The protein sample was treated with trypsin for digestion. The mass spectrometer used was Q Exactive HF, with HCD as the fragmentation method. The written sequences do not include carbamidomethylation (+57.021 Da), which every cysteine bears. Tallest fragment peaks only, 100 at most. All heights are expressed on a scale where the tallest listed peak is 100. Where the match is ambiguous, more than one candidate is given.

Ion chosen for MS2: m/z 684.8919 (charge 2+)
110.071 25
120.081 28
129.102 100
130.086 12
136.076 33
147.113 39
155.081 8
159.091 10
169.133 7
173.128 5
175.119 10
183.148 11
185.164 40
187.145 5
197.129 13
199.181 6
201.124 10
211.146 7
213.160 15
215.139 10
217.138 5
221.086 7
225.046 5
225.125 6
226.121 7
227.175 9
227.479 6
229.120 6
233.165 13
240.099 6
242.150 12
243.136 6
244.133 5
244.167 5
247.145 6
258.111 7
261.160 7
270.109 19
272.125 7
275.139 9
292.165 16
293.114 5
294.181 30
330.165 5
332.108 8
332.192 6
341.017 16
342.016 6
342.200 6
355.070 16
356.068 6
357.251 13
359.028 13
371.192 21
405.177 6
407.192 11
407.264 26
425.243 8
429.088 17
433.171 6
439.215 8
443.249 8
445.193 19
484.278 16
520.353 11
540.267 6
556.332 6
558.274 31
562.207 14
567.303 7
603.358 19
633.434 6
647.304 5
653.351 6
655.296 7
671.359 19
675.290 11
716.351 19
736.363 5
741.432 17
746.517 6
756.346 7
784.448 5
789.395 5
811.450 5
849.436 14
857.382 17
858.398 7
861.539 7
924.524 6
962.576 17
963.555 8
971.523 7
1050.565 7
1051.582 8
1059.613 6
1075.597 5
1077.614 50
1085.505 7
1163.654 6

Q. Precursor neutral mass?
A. In daltons, 1367.769, from (m/z − 1.00728) × 2.

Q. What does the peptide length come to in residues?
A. Its length is 11 residues.

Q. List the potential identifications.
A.
- YKDTDLLILFK | secure

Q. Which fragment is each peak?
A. 120.081 is imm. F, 129.102 is y1-H2O, 130.086 is y1-NH3, 136.076 is imm. Y, 147.113 is y1, 275.139 is b2-NH3, 292.165 is b2, 294.181 is y2, 330.165 is internal TDL, 332.108 is internal DTD, 342.200 is internal DLL, 407.192 is b3, 407.264 is y3, 443.249 is internal TDLL, 445.193 is internal DTDL, 520.353 is y4, 603.358 is y10(2+), 633.434 is y5, 736.363 is b6, 746.517 is y6, 849.436 is b7, 861.539 is y7, 962.576 is y8, 1059.613 is y9-H2O, 1075.597 is b9, 1077.614 is y9
Probable second peptide in the scan: IQEIIEQLDITTSEYEK, 3+, precursor 684.68. Ions: 242.150 is b2, 371.192 is b3, 439.215 is y3, 484.278 is b4, 655.296 is y5, 756.346 is y6, 857.382 is y7, 1085.505 is y9